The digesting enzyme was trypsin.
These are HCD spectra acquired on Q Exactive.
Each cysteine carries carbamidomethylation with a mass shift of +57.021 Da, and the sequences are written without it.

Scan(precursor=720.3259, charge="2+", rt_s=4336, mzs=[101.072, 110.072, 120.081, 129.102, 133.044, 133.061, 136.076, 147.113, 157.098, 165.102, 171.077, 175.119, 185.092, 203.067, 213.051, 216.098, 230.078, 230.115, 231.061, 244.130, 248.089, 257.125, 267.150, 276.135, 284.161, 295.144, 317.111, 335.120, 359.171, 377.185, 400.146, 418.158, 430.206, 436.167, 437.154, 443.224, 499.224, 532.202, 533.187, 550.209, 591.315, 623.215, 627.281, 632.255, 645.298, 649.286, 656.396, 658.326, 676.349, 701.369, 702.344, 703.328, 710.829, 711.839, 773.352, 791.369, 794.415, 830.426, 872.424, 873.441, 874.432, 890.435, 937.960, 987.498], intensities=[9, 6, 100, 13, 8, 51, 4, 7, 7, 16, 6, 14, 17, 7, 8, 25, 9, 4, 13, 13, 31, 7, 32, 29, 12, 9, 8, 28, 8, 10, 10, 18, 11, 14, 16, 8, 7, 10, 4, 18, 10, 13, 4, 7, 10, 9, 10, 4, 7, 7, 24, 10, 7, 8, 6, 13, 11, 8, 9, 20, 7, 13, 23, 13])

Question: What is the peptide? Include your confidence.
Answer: FQTASQQVNTSDN
Conf.: very high

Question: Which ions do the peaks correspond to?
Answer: 133.061 = y1 | 248.089 = y2 | 335.120 = y3 | 436.167 = y4 | 550.209 = y5 | 649.286 = y6 | 276.135 = b2 | 377.185 = b3 | 791.369 = b7 | 890.435 = b8 | 230.078 = y2-H2O | 231.061 = y2-NH3 | 317.111 = y3-H2O | 418.158 = y4-H2O | 532.202 = y5-H2O | 533.187 = y5-NH3 | 632.255 = y6-NH3 | 359.171 = b3-H2O | 430.206 = b4-H2O | 645.298 = b6-H2O | 773.352 = b7-H2O | 872.424 = b8-H2O | 203.067 = internal SD | 216.098 = internal SQ | 230.115 = internal QT | 257.125 = internal QQ | 443.224 = internal SQQV | 101.072 = Q immonium | 120.081 = F immonium

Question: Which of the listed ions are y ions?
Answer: y1, y2, y3, y4, y5 and y6.

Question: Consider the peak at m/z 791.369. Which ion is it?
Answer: At m/z 791.369 the ion is b7, which denotes the first 7 residues (FQTASQQ), charge 1+.